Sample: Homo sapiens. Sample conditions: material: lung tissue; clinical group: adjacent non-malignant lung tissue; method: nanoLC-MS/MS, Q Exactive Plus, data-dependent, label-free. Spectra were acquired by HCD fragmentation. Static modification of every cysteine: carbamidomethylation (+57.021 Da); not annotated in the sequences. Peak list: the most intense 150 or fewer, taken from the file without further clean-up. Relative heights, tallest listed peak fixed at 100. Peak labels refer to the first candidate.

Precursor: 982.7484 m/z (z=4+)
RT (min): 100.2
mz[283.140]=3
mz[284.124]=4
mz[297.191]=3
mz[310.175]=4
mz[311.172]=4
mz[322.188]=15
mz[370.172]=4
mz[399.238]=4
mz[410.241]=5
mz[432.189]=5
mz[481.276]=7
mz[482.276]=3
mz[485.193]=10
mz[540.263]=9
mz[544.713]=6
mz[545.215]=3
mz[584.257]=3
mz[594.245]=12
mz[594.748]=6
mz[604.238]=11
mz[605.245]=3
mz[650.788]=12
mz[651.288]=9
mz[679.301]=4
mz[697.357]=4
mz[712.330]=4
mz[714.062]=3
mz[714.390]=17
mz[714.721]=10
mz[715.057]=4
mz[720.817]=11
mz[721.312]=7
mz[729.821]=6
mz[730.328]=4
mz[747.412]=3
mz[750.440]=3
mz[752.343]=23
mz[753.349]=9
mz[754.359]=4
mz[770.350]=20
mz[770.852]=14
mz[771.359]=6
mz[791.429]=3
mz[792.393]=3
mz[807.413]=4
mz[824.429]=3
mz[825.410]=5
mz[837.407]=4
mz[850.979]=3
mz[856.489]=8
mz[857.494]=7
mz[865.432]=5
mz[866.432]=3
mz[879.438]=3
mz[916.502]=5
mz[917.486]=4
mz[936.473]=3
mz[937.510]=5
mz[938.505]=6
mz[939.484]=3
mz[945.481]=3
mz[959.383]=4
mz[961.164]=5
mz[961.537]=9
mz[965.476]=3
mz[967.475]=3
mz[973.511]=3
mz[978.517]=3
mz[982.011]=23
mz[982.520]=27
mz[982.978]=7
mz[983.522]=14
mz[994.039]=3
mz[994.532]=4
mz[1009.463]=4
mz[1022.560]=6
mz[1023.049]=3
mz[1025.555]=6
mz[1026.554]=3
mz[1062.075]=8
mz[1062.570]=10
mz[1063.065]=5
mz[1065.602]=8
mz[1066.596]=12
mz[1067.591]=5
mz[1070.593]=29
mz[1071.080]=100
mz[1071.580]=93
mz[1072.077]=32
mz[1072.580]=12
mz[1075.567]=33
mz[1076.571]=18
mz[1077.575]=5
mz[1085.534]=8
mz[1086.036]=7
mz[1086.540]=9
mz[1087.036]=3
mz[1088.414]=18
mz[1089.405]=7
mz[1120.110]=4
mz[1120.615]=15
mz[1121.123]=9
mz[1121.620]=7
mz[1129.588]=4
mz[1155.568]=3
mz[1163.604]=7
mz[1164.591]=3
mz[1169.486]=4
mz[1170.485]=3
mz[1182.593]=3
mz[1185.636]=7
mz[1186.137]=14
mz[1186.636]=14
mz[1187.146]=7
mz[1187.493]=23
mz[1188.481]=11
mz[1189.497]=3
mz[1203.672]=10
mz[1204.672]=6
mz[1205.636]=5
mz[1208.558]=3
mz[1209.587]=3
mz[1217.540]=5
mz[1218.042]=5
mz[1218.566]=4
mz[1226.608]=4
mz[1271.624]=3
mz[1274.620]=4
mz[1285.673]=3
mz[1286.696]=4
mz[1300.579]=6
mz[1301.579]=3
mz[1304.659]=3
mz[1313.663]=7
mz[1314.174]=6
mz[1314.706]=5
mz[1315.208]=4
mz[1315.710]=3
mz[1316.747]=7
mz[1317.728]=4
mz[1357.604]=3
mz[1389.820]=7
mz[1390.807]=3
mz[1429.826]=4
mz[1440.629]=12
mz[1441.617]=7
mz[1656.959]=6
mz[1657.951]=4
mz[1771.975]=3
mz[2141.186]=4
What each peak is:
ion	m/z
y2 +YK	310.175
y4 +TE	540.263
y6 +PD	752.343
y7 +L	865.432
y8 +L	978.517
y9 +P	1075.567
y10 +K	1203.672
y11 +L	1316.747
y12 +L	1429.826
y14 +NL	1656.959
y15 +N(+0.98)	1771.975
y17 2+ +SQ	994.039
y18 2+ +G	1022.560
y19 +P	2141.186
y19 2+	1071.080
y19 3+	714.390
y20 2+ +V	1120.615
y20 3+	747.412
y21 2+ +M	1186.137
y24 2+ +GTV	1314.706
b4	432.189
b6 +GD	604.238
b9 +PEE	959.383
b10 +E	1088.414
b11 +V	1187.493
b12 +I	1300.579
b13 +G	1357.604
y10-H2O	1185.636
y19-H2O 2+	1062.075
b11-H2O	1169.486
b14-H2O	1440.629
internal PGSQ	370.172
internal PEEEV	584.257
b6 13C	605.245
y19 3+ 13C	714.721
y19 3+ 13C2	715.057
y6 13C	753.349
y6 13C2	754.359
y7 13C	866.432
y17 2+ 13C	994.532
y19-H2O 2+ 13C	1062.570
y19-H2O 2+ 13C2	1063.065
y19 2+ 13C	1071.580
y19 2+ 13C2	1072.077
y19 2+ 13C3	1072.580
y9 13C	1076.571
y9 13C2	1077.575
y20 2+ 13C	1121.123
y20 2+ 13C2	1121.620
b11-H2O 13C	1170.485
y21 2+ 13C	1186.636
y21 2+ 13C2	1187.146
y10 13C	1204.672
b12 13C	1301.579
y24 2+ 13C	1315.208
y24 2+ 13C2	1315.710
y14 13C	1657.951
Possible peptides:
1) MTAQGDPEEEVIGTVMVPGSQN(+0.98)NLLLKPLLPDTEYK [likely]
2) MTAQGDPEEEVIGTVMVPGSQ(+0.98)NNLLLKPLLPDTEYK [unlikely]
3) MTAQGDPEEEVIGTVMVPGSQNN(+0.98)LLLKPLLPDTEYK [unlikely]
Positional isomers that this scan does not fully resolve.
Source protein: Collagen alpha-1(XIV) chain (COL14A1, Q05707)
Taxon: Homo sapiens
Observed mass: 3926.964 Da